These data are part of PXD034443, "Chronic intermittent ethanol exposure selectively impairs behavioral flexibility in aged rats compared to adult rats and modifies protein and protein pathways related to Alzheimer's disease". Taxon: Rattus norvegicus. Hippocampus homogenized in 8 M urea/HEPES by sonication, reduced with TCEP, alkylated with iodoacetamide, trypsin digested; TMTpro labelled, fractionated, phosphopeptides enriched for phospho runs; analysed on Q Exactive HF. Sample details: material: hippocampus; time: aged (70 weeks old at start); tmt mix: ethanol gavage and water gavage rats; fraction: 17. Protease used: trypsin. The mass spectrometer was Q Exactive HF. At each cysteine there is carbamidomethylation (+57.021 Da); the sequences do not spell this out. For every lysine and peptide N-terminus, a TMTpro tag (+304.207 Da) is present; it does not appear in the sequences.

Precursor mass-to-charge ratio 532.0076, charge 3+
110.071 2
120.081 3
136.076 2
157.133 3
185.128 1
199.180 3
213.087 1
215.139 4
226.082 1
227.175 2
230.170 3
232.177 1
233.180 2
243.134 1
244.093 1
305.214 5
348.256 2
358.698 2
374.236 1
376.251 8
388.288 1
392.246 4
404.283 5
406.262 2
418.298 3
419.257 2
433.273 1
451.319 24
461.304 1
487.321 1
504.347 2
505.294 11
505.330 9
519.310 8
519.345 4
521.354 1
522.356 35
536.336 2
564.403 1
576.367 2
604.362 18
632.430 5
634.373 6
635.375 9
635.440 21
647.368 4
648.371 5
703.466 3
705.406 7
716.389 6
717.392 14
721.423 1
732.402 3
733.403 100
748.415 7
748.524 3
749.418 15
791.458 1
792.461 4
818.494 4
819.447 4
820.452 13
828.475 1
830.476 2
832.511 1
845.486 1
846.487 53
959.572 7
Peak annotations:
y1 +K 451.319
y2 +A 522.356
y3 +L 635.440
y4 +I 748.524
b1 +A 376.251
b2 +E 505.294
b3 +V 604.362
b4 +E 733.403
b5 +L 846.487
b6 +I 959.572
y2-H2O 504.347
y2-NH3 505.330
y6-NH3²⁺ 487.321
b5-H2O 828.475
a1 348.256
a3 576.367
a4 705.406
a5 818.494
internal LA-CO 157.133
internal LA 185.128
internal LI-CO 199.180
internal EL-CO 215.139
internal LI 227.175
internal EL 243.134
tag ion 305.214
Likeliest peptide: AEVELILAK (very high)
Modified residues: only the fixed ones
Theoretical neutral mass: 1592.9998 Da
Mass error: +0.7 ppm
Backbone bonds with an ion: 8 of 8
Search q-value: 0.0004
Measured neutral mass: 1593.001 Da
Order not shown by the fragments: none